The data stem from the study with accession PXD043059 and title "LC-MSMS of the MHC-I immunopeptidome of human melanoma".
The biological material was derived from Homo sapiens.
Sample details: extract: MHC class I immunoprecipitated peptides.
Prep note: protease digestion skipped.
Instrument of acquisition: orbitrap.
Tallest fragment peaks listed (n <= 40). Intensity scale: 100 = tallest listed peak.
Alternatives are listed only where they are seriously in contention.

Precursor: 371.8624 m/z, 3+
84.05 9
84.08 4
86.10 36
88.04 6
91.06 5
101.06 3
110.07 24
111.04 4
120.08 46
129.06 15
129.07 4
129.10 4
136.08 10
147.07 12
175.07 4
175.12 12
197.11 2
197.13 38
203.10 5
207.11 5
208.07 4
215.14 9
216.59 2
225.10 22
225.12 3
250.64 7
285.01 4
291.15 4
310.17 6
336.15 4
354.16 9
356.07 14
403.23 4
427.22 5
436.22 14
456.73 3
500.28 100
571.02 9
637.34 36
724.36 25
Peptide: ELFSHPVER
Match probability: 99%
PTMs: none
Formula: C50H76N14O15
Calculated mass: 1112.5615 Da
Precursor error: +3.5 ppm
Intensity explained: 75%
Bond coverage: 6 of 8
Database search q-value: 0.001
Measured neutral mass: 1112.565 Da
Residues the ladder does not order: E1-L2, V7-E8
Peak labels:
84.05 → immonium E-H2O
86.10 → immonium L/I
110.07 → immonium H
120.08 → immonium F
175.12 → y1
197.13 → internal PV
215.14 → a2
225.10 → internal SH
225.12 → b2-H2O
250.64 → y4++
291.15 → y7+++
310.17 → y5-H2O++
403.23 → y3
427.22 → y7-H2O++
436.22 → y7++
500.28 → y4
637.34 → y5
724.36 → y6